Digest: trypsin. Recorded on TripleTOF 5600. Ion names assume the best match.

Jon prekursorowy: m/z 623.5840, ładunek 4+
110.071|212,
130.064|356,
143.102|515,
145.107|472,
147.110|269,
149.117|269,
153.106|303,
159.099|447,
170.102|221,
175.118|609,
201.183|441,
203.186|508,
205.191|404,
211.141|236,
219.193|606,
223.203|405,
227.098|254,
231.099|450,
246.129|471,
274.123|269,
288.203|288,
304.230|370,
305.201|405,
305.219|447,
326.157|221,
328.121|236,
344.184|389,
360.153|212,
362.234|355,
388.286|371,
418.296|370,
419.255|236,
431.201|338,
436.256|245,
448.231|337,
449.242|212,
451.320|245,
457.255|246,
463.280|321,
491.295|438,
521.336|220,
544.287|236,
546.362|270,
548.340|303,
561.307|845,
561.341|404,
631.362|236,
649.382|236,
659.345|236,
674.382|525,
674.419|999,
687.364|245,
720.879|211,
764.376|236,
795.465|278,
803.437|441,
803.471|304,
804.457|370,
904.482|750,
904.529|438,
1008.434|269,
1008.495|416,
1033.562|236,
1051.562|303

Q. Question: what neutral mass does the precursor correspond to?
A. By the relation M = (m/z − 1.00728) × 4, M is 2490.307 Da.

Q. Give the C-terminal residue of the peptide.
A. R = arginine.

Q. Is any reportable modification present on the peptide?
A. Yes. What should be reported: an iTRAQ 8-plex tag on the N-terminus, an iTRAQ 8-plex tag on K7 and carbamidomethylation on C13.

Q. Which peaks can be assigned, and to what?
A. 175.118 y1; 288.203 y2; 431.201 y3-NH3; 448.231 y3; 491.295 b1; 544.287 y4-NH3; 561.307 y4; 631.362 b3-H2O; 720.879 b7^2+; 764.376 b4; 803.437 y6; 904.482 y7; 1008.434 b6; 1033.562 y8-H2O; 1051.562 y8

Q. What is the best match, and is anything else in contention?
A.
  [+304.2054]-WGTDEDK[+304.2054]FTEILC[+57.0215]LR, probability 0.99

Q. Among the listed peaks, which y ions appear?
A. y1, y2, y3, y4, y6, y7 and y8.